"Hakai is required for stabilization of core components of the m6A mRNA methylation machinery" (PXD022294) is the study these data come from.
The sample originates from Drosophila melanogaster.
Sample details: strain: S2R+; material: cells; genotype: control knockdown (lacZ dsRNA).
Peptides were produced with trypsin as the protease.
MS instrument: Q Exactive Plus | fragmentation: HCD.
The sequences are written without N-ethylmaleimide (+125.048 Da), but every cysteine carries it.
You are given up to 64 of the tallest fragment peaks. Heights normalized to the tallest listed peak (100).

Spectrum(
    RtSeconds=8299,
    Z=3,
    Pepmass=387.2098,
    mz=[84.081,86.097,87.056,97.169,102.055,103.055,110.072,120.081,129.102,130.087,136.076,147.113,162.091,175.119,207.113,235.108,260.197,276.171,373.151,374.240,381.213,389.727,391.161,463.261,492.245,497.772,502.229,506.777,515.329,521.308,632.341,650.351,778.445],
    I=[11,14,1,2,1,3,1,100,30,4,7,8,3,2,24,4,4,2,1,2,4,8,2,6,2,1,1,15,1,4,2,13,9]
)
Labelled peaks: y1 +K 147.113, y2 +L 260.197, y3 +N 374.240, y4 +F 521.308, y5 +E 650.351, y6 +K 778.445, y6^2 389.727, y7^2 +F 463.261, y8^2 +S 506.777, b2 +FS 235.108, y1-H2O 129.102, y1-NH3 130.087, y5-H2O 632.341, y8-H2O^2 497.772, a2 207.113, int(FK) 276.171, int(EFN-H2O) 373.151, int(EFN) 391.161, int(SFKE) 492.245, immonium K-NH3 84.081, immonium L/I 86.097, immonium N 87.056, immonium E 102.055, immonium F 120.081
Leading candidate: FSFKEFNLK
Confidence: 0.99
Close rivals: none
Mods: none
Molecular formula: C57H82N12O14
Explained intensity: 92%
Bonds covered: 8 of 8
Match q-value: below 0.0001
Protein: Putative helicase Ski2 (tst, Q9BI21)
Residues: 718-726
Protein's organism: Drosophila melanogaster
Neutral mass: 1158.608 Da